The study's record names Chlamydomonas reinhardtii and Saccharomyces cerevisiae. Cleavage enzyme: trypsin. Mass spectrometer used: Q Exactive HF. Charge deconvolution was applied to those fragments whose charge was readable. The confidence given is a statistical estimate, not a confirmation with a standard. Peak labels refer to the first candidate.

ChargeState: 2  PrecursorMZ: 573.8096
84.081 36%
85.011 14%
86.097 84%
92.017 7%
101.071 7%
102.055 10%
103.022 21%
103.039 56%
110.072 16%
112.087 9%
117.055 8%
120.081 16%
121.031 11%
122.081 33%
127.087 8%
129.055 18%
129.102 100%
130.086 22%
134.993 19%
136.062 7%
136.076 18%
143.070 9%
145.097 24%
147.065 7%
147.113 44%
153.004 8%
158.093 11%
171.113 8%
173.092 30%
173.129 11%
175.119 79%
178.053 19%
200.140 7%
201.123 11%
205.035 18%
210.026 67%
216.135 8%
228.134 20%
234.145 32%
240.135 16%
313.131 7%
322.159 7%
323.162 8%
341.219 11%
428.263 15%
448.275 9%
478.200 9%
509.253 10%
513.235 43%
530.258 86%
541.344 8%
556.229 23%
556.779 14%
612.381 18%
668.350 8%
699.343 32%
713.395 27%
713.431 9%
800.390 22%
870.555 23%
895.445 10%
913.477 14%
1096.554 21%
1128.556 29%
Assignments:
m/z 147.113: y(1)
m/z 234.145: y(2)
m/z 448.275: y(4)
m/z 699.343: b(6)
m/z 800.390: b(7)
m/z 913.477: b(8)
m/z 129.102: y(1)-18
m/z 130.086: y(1)-17
m/z 216.135: y(2)-18
m/z 84.081: Imm-K-17
m/z 86.097: Imm-L/I
m/z 112.087: Imm-R-17
Proposed peptide: RNDVVDTLSK [90%]
PTMs: none; Calculated mass: 1145.6041 Da; Mass error: +0.5 ppm; Share of listed intensity explained: 29%; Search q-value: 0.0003; Protein's organism: Saccharomyces cerevisiae; Residues the ladder does not order: R1-D6